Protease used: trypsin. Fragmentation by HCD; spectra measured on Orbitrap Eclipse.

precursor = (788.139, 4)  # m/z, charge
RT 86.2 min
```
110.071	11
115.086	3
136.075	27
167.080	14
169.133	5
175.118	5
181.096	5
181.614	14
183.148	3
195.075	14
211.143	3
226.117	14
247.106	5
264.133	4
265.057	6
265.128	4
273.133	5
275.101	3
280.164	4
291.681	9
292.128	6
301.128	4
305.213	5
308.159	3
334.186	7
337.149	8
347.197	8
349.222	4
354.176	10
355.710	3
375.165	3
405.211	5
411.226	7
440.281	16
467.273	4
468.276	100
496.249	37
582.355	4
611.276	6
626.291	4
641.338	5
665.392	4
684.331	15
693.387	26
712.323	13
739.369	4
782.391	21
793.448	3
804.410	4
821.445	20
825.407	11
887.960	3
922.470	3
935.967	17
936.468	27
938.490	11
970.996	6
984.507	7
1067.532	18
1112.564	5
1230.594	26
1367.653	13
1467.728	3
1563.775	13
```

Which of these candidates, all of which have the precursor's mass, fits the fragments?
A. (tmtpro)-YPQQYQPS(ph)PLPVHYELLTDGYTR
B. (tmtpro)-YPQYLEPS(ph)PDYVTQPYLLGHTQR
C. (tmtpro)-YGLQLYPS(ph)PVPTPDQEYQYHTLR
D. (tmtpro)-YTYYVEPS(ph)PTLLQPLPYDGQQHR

A
b and y ions matched: 17 for A, 4 for B, 3 for C and 2 for D.

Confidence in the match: 0.99
Annotation: 110.071 H immonium; 136.075 Y immonium; 175.118 y1+; 183.148 PL-CO internal; 211.143 PL internal; 226.117 PQ internal; 264.133 QY-CO internal; 265.057 PS(ph) internal; 273.133 HY-CO internal; 292.128 QY internal; 301.128 HY internal; 305.213 cleaved tag; 334.186 PVH internal; 354.176 PQQ internal; 440.281 a1+; 468.276 b1+; 496.249 y4+; 611.276 y5+; 626.291 PVHYE internal; 665.392 a3+; 684.331 y11++; 693.387 b3+; 712.323 y6+; 739.369 PVHYEL internal; 782.391 y13++; 793.448 a4+; 804.410 b4-NH3+; 821.445 b4+; 825.407 y7+; 938.490 y8+; 984.507 b5+; 1067.532 y9+; 1112.564 b6+; 1230.594 y10+; 1367.653 y11+; 1563.775 y13+